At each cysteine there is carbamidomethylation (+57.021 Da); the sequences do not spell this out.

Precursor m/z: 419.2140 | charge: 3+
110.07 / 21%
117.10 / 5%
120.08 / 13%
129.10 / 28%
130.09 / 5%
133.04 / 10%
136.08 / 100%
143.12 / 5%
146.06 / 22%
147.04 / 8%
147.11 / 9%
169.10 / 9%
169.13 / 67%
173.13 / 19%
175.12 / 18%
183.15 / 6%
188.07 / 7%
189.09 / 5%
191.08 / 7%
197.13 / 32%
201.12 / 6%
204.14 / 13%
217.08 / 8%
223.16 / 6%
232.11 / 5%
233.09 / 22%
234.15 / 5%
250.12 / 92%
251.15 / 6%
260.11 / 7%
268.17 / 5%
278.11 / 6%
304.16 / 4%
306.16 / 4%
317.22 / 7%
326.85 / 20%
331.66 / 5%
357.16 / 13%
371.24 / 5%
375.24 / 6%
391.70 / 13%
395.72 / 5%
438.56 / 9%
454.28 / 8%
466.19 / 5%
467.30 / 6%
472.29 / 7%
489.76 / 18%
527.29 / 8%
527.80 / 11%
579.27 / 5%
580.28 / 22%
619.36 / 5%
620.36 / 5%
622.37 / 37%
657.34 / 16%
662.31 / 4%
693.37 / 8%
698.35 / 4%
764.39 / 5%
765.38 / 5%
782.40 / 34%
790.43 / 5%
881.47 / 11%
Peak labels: 147.11 y1 | 204.14 y2 | 317.22 y3 | 454.28 y4 | 622.37 y6 | 782.40 y7 | 391.70 y7(2+) | 881.47 y8 | 489.76 y9(2+) | 326.85 y9(3+) | 278.11 b2 | 129.10 y1-H2O | 130.09 y1-NH3 | 765.38 y7-NH3 | 260.11 b2-H2O | 357.16 b3-H2O | 250.12 a2 | 169.10 PA internal | 169.13 PV-CO internal | 197.13 PV internal | 223.16 HL-CO internal | 251.15 HL internal | 306.16 PAH internal | 466.19 CPAH internal | 662.31 PVCPAH internal | 110.07 H immonium | 133.04 C(cam) immonium | 136.08 Y immonium
Ranking:
1) NYPVCPAHLGK (prob. 0.99)
Modifications: only the fixed ones
Elemental formula: C56H86N16O15S
Calculated mass: 1254.6179 Da
Matched intensity: 66%
Backbone bonds with an ion: 8 of 10
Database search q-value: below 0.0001
From protein: NAD(P)H-quinone oxidoreductase subunit N, chloroplastic (ndhN, Q9LVM2)
Position in protein: 118-128
Precursor neutral mass: 1254.620 Da

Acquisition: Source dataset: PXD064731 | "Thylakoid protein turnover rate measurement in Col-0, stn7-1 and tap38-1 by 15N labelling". The sample analysed here came from Arabidopsis thaliana. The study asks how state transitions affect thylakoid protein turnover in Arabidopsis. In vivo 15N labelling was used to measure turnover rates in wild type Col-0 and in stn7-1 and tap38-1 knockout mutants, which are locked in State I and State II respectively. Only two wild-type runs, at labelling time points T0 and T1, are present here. Sample conditions: strain: Col-0; genotype: wild type; treatment: 15N metabolic labelling. The proteins underwent trypsin digestion. Instrument and fragmentation method: Orbitrap Exploris 240, HCD.